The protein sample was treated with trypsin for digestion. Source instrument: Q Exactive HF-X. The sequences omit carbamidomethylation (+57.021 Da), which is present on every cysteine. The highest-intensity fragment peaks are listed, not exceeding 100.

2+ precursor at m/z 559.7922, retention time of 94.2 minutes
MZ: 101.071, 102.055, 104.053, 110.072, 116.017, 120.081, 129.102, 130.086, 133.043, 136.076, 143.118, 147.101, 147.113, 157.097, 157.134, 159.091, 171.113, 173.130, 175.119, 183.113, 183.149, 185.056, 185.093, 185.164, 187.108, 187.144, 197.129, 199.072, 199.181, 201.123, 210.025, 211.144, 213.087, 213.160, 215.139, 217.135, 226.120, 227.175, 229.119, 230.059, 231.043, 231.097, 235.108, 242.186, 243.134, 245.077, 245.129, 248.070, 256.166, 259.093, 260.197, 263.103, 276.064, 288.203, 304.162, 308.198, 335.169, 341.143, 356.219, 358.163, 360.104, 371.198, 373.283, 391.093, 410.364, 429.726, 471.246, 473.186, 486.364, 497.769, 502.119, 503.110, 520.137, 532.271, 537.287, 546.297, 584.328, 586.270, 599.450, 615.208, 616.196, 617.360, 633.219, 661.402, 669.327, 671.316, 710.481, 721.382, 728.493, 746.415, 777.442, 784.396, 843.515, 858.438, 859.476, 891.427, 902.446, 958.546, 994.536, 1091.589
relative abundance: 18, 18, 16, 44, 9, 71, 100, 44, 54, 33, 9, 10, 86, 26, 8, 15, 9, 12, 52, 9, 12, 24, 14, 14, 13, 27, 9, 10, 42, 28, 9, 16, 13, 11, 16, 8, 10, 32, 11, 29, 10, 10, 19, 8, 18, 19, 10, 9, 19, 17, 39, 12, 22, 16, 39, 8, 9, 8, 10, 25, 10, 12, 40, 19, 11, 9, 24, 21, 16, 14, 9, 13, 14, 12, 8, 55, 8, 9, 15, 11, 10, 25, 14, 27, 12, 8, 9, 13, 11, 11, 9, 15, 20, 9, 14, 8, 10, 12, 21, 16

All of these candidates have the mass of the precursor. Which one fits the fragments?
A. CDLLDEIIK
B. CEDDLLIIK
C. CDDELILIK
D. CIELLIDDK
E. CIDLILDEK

Answer C: CDDELILIK.

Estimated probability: 99%
Assignments:
y1-H2O: 129.102
y1: 147.113
a1: 133.043
y1-NH3: 130.086
y3: 373.283
y2: 260.197
int. DEL: 358.163
int. DELI: 471.246
b2: 276.064
int. DDEL: 473.186
y7: 843.515
b3: 391.093
imm(E): 102.055
y4: 486.364
y5: 599.450
b4: 520.137
b5: 633.219
y8: 958.546
y6: 728.493
b5-H2O: 615.208
int. DDE: 360.104
int. ELI: 356.219
y6-H2O: 710.481
a2: 248.070
b4-H2O: 502.119
y2-H2O: 242.186